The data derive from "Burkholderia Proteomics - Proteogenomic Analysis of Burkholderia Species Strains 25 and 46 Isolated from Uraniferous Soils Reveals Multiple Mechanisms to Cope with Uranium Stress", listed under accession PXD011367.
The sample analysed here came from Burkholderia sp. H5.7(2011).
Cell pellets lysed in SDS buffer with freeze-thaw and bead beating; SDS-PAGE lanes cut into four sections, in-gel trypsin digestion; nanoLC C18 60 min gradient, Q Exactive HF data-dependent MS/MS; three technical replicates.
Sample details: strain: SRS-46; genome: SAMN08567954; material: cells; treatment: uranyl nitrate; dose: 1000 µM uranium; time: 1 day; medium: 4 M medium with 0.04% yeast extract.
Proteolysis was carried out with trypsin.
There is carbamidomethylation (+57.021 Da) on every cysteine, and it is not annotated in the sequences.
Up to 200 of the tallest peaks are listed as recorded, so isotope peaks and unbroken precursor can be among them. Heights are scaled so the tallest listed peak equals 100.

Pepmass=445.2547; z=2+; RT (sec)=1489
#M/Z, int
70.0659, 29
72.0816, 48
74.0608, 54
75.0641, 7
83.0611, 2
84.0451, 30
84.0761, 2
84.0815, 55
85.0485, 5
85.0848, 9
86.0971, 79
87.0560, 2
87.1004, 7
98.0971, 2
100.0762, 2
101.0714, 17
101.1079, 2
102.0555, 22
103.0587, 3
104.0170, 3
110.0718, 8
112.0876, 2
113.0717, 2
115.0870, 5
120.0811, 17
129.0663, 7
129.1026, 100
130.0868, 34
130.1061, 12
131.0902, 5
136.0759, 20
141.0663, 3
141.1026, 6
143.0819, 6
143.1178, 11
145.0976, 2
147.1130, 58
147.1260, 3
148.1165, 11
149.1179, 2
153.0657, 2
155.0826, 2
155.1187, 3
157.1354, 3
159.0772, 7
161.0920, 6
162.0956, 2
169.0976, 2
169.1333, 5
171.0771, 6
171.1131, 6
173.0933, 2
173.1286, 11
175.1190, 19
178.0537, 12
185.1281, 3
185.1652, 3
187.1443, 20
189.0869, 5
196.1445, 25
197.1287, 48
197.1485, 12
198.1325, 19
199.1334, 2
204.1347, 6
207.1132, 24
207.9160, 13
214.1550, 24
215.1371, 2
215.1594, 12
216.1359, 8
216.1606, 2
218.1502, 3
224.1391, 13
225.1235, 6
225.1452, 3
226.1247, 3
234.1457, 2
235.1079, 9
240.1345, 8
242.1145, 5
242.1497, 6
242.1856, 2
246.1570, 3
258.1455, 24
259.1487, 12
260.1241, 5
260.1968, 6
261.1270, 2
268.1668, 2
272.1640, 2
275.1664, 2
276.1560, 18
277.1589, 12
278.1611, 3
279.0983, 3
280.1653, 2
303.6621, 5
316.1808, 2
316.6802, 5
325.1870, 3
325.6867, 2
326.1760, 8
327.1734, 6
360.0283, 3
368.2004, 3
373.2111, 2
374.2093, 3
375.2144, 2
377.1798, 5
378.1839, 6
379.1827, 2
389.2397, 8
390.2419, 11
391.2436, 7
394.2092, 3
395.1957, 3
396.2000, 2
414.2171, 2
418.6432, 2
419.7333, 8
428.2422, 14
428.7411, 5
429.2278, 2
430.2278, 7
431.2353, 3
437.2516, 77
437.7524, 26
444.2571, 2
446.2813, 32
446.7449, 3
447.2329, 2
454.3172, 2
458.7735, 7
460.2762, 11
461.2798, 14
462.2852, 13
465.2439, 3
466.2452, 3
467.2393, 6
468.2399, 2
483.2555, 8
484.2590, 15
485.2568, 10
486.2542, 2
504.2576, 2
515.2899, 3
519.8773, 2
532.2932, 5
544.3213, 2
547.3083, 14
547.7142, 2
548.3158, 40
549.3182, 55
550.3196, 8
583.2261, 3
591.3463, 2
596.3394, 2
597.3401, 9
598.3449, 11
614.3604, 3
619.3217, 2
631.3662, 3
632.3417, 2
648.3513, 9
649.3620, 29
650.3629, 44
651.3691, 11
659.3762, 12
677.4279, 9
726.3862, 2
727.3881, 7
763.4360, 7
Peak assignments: 147.1130 y1 +K, 276.1560 y2 +E, 389.2397 y3 +L, 460.2762 y4 +A, 547.3083 y5 +S, 648.3513 y6 +T, 242.1497 b2 +QL, 430.2278 b4 +TS, 129.1026 y1-H2O, 130.0868 y1-NH3, 258.1455 y2-H2O, 224.1391 b2-H2O, 225.1235 b2-NH3, 325.1870 b3-H2O, 326.1760 b3-NH3, 483.2555 b5-H2O, 596.3394 b6-H2O, 101.0714 a1, 214.1550 a2, 242.1145 internal-TSA-H2O, 260.1241 internal-TSA, 373.2111 internal-LTSA, 74.0608 immonium T, 84.0451 immonium E-H2O, 84.0815 immonium K-NH3, 86.0971 immonium L/I, 101.1079 immonium K, 102.0555 immonium E, 75.0641 immonium T isotope, 85.0485 immonium E-H2O isotope, 85.0848 immonium K-NH3 isotope, 87.1004 immonium L/I isotope, 103.0587 immonium E isotope, 130.1061 y1-H2O isotope, 131.0902 y1-NH3 isotope, 148.1165 y1 isotope, 149.1179 y1 2nd isotope, 225.1452 b2-H2O isotope, 261.1270 internal-TSA isotope, 431.2353 b4 isotope
Putative peptide: QLTSALEK
How sure: secure, 99%
Modifications: none | Elemental formula: C38H68N10O14 | Calculated monoisotopic mass: 888.4916 Da | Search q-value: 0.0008 | Measured neutral mass: 888.495 Da | Order not shown by the fragments: Q1-L2